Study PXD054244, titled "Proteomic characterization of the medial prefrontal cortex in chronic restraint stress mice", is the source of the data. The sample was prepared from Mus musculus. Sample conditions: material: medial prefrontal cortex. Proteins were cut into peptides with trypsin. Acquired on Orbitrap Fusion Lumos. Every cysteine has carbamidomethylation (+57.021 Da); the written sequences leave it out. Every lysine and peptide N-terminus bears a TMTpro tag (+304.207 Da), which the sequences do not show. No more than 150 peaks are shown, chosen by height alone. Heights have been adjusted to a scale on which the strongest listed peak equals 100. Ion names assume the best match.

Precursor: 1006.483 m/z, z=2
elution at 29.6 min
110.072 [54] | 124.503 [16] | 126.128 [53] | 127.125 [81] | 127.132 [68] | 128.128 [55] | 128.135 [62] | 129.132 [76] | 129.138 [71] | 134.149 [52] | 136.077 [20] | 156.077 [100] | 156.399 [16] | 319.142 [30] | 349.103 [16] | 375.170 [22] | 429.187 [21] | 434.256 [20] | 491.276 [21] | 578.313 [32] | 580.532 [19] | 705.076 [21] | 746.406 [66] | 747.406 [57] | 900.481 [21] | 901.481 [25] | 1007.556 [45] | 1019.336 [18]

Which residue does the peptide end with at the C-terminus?
Histidine, i.e. H.

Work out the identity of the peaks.
m/z 156.077: y_1 +H
m/z 319.142: y_2 +Y
m/z 434.256: b_1 +E
m/z 491.276: b_2 +G
m/z 578.313: b_3 +S
m/z 746.406: b_5 +PA
m/z 900.481: b_7 +PG
m/z 429.187: y_3-H2O
m/z 375.170: internal-YPN
m/z 110.072: imm. H
m/z 136.077: imm. Y
m/z 126.128: reporter ion
m/z 127.125: reporter ion
m/z 127.132: reporter ion
m/z 128.128: reporter ion
m/z 128.135: reporter ion
m/z 129.132: reporter ion
m/z 129.138: reporter ion
m/z 134.149: reporter ion
m/z 747.406: b_5 iso1

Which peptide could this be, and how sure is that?
EGSPAPGYPNYQQYH, probability 0.99

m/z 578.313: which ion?
m/z 578.313: b_3, the first 3 residues (EGS), charge 1+.

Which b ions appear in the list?
b1, b2, b3, b5 and b7.

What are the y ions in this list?
y1 and y2.